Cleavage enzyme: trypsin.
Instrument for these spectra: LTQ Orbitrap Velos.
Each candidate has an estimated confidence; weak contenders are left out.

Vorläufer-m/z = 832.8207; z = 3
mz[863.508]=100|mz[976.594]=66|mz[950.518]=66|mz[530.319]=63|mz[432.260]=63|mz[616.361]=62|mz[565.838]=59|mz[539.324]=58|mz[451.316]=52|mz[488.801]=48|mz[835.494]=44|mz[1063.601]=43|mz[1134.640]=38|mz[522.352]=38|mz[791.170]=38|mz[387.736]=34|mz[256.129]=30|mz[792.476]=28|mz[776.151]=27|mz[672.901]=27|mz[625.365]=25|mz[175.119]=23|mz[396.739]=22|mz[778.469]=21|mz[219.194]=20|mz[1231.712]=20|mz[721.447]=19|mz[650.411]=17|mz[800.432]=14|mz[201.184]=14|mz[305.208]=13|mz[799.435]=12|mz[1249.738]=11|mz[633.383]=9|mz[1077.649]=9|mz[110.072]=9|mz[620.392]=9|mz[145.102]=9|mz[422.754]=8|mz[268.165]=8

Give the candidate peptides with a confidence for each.
(+304.21)-TTLTAAITATLALDGGAQAK(+304.21) (99%)

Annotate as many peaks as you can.
b6 863.51 | b7 976.59 | y7 950.52 | y1 451.32 | y6 835.49 | y8 1063.60 | y9 1134.64 | y2 522.35 | b5 792.48 | y5 778.47 | b10-H2O 1231.71 | b4 721.45 | y3 650.41 | b10 1249.74 | y3-NH3 633.38 | b8 1077.65 | b3 620.39